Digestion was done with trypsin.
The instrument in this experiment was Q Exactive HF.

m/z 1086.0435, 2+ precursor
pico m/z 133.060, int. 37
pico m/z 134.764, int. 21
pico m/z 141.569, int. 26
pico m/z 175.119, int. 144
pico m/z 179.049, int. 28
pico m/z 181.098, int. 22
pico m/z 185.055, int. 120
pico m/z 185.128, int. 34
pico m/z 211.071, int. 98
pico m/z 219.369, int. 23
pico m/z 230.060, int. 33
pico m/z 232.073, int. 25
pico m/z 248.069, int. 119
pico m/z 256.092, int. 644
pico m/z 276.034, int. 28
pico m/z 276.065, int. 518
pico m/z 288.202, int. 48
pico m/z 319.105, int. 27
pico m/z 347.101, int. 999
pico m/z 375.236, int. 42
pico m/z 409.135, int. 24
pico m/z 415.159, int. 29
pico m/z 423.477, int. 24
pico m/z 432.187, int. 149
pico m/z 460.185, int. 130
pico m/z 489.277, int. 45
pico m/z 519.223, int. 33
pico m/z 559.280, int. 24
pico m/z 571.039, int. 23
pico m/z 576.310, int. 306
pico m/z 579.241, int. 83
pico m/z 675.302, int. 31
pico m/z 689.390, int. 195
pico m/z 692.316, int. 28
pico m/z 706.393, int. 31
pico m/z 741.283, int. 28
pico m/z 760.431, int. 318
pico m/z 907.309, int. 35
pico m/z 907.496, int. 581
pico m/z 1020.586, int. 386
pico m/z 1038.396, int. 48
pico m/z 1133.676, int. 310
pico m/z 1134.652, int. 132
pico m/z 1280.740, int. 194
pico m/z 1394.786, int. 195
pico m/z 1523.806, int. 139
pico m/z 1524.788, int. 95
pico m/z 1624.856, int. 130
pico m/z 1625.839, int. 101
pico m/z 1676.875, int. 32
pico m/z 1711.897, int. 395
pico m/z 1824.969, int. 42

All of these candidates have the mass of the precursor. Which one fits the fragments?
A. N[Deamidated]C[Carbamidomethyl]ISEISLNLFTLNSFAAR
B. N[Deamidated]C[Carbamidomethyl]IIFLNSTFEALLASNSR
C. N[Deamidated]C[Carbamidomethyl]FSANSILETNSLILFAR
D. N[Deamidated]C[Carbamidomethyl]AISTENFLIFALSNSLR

D = N[Deamidated]C[Carbamidomethyl]AISTENFLIFALSNSLR. Counting the matched b and y ions gives 2 for A, 3 for B, 2 for C and 19 for D.

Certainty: 99%
Peak labels:
y1+	175.119
y2+	288.202
y3+	375.236
y4+	489.277
y5+	576.310
y6+	689.390
y7+	760.431
y8+	907.496
y9+	1020.586
y10+	1133.676
y11+	1280.740
y12+	1394.786
y13+	1523.806
y14+	1624.856
y15+	1711.897
y16+	1824.969
b2+	276.065
b3+	347.101
b4+	460.185
y5-NH3+	559.280
a2+	248.069
a3+	319.105
a4+	432.187
int(AI)	185.128
int(C[Carbamidomethyl]A)	232.073